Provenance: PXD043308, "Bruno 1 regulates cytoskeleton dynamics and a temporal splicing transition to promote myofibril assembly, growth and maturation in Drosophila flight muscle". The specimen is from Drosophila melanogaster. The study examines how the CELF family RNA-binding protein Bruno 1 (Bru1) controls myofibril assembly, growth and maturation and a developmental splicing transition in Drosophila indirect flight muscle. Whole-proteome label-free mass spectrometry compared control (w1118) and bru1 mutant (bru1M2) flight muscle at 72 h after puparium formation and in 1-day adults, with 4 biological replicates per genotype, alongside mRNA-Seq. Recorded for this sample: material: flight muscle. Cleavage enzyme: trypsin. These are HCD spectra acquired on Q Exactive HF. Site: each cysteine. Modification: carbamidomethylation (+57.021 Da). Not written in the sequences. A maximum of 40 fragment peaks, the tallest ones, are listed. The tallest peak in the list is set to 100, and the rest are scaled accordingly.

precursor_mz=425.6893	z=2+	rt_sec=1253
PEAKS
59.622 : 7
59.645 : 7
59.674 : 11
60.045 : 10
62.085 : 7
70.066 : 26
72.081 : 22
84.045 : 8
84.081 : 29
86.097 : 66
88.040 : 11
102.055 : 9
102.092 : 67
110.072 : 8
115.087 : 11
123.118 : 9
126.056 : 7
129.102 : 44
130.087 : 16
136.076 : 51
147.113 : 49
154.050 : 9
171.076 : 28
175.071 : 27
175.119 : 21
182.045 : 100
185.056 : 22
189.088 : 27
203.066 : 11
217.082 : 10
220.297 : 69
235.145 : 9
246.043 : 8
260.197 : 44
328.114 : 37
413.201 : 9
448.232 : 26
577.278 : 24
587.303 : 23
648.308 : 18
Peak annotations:
175.119 → y1 +R
448.232 → y3 +CL
577.278 → y4 +E
648.308 → y5 +A
203.066 → b2 +DS
185.056 → b2-H2O
88.040 → a1
175.071 → a2
60.045 → imm S
84.045 → imm E-H2O
86.097 → imm L/I
102.055 → imm E
First choice: DSAECLR (prob. 95%)
Modified residues: only the fixed ones; Precursor mass error: -1.2 ppm; Explained intensity: 25%; Backbone bonds with an ion: 4 of 6; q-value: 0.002; Protein match: Protein clueless (clu, A1ZAB5); Position in protein: 1314-1320; Organism: Drosophila melanogaster; Neutral mass: 849.364 Da